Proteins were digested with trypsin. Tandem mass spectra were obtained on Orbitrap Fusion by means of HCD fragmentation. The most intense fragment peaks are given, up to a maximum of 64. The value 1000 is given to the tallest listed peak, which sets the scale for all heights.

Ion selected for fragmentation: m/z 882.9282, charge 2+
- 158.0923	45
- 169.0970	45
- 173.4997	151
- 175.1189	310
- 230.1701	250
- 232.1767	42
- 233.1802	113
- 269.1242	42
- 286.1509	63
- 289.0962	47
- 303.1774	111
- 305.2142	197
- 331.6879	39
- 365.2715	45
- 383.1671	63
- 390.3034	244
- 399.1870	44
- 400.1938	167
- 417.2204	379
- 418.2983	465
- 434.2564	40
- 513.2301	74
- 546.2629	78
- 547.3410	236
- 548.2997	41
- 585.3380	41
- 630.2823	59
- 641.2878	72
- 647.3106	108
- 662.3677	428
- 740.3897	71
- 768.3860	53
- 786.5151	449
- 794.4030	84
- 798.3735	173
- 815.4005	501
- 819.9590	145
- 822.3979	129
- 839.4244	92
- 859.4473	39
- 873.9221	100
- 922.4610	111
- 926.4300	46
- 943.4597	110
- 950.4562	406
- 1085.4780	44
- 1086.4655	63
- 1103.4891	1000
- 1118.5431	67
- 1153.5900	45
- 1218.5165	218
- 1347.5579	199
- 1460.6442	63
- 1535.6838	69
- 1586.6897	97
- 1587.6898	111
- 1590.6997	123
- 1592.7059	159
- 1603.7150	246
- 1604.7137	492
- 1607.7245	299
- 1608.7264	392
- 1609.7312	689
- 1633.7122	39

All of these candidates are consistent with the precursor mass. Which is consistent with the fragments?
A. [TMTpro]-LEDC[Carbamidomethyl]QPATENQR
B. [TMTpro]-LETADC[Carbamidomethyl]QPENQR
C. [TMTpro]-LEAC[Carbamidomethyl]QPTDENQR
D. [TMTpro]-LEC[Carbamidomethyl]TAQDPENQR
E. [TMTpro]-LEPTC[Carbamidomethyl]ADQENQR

Candidate A.

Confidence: high
Annotation:
1103.49  y9
815.40  y7
418.30  b1
662.37  b3
950.46  b5
417.22  y3
175.12  y1
390.30  a1
547.34  b2
1218.52  y10
1347.56  y11
305.21  intact tag
798.37  y7-NH3
400.19  y3-NH3
822.40  b4
922.46  a5
303.18  y2
943.46  y8
647.31  y5
873.92  parent-H2O^2
794.40  a4
546.26  y4
513.23  internal PATEN
641.29  internal PATENQ
1118.54  b7
286.15  y2-NH3
1086.47  y9-NH3
630.28  y5-NH3
289.10  internal C[Carbamidomethyl]Q
926.43  y8-NH3
169.10  internal PA
158.09  y1-NH3
1085.48  y9-H2O
399.19  internal PATE